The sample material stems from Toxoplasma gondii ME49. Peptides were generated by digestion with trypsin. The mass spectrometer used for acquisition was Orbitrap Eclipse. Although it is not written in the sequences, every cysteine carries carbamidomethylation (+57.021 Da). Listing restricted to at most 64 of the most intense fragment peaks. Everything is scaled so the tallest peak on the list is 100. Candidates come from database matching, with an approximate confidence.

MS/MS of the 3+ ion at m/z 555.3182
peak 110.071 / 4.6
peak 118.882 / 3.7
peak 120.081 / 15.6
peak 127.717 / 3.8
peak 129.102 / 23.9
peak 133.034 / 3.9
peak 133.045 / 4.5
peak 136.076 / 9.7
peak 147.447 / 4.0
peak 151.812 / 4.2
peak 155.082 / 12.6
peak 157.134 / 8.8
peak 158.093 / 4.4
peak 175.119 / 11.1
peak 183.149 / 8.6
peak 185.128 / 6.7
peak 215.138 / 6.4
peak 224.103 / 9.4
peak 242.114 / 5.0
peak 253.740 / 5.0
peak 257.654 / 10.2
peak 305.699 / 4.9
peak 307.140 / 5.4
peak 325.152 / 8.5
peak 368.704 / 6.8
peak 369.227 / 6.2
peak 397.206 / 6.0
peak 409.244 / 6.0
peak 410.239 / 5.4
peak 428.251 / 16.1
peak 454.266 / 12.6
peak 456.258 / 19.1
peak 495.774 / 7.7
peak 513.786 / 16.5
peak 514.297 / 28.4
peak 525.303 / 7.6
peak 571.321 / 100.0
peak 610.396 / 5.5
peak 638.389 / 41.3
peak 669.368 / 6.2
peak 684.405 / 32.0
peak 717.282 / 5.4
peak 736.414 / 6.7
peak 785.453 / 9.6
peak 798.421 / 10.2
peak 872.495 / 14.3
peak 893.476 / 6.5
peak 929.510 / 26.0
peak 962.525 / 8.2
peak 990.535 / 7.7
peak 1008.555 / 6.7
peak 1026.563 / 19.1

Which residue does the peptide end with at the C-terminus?
Residue: arginine (R).

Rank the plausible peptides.
ALKDPLPGSTLGPLER [99%]

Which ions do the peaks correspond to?
int. PG 155.082, a2+ 157.134, y1-NH3+ 158.093, y1+ 175.119, b2+ 185.128, int. TL 215.138, int. PGS-H2O 224.103, int. PGS 242.114, y4++ 257.654, b4-H2O+ 410.239, b4+ 428.251, int. LKDP 454.266, y9-H2O++ 456.258, y10++ 513.786, y4+ 514.297, b5+ 525.303, y5+ 571.321, a6+ 610.396, b6+ 638.389, y6+ 684.405, b15-H2O++ 736.414, y7+ 785.453, y8+ 872.495, y9+ 929.510, b10-H2O+ 962.525, y10-H2O+ 1008.555, y10+ 1026.563

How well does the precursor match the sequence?
From the calculated m/z, 555.3174, an error of +1.4 ppm follows.

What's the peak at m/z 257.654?
m/z 257.654 represents y4++, namely the last 4 residues (PLER), charge 2+.

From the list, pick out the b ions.
b2, b4, b5 and b6.